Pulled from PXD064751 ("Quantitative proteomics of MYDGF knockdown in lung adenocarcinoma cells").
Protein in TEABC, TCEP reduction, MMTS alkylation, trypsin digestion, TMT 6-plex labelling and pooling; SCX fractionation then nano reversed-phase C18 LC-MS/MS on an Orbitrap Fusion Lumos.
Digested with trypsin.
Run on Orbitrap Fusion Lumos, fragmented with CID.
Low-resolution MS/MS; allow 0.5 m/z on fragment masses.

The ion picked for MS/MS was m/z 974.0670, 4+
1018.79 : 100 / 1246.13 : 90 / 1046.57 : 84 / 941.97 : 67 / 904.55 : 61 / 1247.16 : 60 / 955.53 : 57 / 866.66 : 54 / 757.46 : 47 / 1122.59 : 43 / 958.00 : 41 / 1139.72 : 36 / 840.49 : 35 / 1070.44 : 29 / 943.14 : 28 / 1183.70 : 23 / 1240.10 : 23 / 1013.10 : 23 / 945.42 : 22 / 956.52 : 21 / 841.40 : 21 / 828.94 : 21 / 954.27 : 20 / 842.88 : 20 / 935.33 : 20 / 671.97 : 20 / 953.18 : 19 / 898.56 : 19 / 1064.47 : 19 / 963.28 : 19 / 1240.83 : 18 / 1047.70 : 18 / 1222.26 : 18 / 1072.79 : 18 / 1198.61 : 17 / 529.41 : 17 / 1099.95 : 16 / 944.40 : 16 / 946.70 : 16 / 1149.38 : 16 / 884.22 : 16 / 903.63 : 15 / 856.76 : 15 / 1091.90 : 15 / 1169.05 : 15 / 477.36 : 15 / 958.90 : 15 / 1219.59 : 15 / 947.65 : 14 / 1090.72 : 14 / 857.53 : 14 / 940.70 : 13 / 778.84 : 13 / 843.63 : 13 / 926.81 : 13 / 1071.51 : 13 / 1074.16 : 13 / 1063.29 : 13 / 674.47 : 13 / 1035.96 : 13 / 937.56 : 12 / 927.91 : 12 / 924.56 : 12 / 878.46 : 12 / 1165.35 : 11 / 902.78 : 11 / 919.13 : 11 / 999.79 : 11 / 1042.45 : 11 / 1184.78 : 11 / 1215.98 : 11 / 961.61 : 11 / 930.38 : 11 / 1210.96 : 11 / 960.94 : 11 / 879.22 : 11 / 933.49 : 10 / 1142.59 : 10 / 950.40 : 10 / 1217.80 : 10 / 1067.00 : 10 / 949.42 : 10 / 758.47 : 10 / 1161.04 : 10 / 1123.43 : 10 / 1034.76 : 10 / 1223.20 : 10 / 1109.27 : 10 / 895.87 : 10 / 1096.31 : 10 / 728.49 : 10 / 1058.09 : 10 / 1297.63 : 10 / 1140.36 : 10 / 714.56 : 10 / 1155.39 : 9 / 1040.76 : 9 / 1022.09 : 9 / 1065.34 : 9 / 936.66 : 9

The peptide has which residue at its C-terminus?
The residue is lysine (K).

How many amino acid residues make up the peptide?
26 residues in total.

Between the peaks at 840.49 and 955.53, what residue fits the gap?
Observed 115.04, residue mass 115.03, matched to aspartate (D).

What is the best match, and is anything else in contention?
[+229.1629]-ALDIDVEK[+229.1629]LTQAELEK[+229.1629]LLLDDSFETK[+229.1629]
Chance of being right: 99%

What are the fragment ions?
{"y2 +TK[+229.1629]": 477.36, "y5 +SFE": 840.49, "y6 +D": 955.53, "y8 +LD": 1183.70, "y21 3+": 1046.57, "y23 3+ +ID": 1122.59, "b3 +[+229.1629]-ALD": 529.41, "b5 +ID": 757.46, "b8 2+ +VEK[+229.1629]": 671.97, "b9 2+ +L": 728.49, "b14 2+": 999.79, "b17 3+ +EK[+229.1629]L": 866.66, "b18 3+ +L": 904.55, "b19 3+ +L": 941.97, "b21 3+ +DD": 1018.79, "b24 3+ +SFE": 1139.72, "b5 isotope": 758.47, "y5 isotope": 841.40, "y6 isotope": 956.52, "y8 isotope": 1184.78}